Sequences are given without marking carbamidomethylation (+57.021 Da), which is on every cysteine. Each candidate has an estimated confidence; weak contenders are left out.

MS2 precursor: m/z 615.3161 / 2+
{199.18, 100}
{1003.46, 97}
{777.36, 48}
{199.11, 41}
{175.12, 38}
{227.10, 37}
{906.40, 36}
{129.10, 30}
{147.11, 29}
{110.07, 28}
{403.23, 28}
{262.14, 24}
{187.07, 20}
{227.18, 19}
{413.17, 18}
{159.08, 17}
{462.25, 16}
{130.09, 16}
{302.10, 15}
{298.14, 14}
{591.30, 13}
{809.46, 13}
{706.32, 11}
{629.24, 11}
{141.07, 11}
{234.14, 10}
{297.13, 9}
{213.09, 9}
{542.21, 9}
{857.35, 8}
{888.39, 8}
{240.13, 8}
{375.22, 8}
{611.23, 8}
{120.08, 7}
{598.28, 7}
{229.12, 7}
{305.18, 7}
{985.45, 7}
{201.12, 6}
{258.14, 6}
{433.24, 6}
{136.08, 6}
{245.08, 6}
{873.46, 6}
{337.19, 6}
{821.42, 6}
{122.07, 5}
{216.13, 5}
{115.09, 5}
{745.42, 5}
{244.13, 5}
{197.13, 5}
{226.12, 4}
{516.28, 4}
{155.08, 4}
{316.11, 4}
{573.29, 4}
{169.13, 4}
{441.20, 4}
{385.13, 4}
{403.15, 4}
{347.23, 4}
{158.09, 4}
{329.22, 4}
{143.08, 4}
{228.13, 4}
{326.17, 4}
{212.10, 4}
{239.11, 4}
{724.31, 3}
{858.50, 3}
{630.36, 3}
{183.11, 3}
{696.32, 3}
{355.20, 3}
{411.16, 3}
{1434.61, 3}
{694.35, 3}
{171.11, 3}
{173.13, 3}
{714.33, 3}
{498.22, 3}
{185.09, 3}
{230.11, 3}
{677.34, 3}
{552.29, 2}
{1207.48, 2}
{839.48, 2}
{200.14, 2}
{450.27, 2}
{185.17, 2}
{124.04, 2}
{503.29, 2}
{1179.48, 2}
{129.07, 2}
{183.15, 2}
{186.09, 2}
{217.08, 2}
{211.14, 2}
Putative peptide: ILPEADESIDK, confident
Modifications: none; Calculated monoisotopic mass: 1228.6187 Da; Cleavages seen: 9 of 10; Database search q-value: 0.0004; Measured neutral mass: 1228.618 Da; Order taken from the database: none
Matched peaks: a2 at 199.18, y9 at 1003.46, y7 at 777.36, int(PE-28) at 199.11, int(PE) at 227.10, y8 at 906.40, y1-18 at 129.10, y1 at 147.11, y2 at 262.14, int(AD) at 187.07, b2 at 227.18, int(PEAD) at 413.17, int(AD-28) at 159.08, y4 at 462.25, y1-17 at 130.09, int(PEA) at 298.14, y5 at 591.30, y6 at 706.32, int(PEADES) at 629.24, int(PEADE) at 542.21, y8-18 at 888.39, y3 at 375.22, int(ID) at 229.12, y9-18 at 985.45, int(SI) at 201.12, int(DE) at 245.08, y2-18 at 244.13, int(EAD) at 316.11, y5-18 at 573.29, int(SI-18) at 183.11, int(SI-28) at 173.13, int(LP-28) at 183.15, int(ES) at 217.08, int(LP) at 211.14

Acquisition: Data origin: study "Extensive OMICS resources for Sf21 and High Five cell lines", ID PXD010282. The study covers Spodoptera frugiperda and Trichoplusia ni. Experimental condition: strain: Sf21; material: cells; extract: tryptic peptides, high pH reversed-phase prefractionated; method: MaxQuant Andromeda peak list, HCD FTMS. The digestion used trypsin. Fragments with a clear isotope pattern were recalculated as singly charged ions.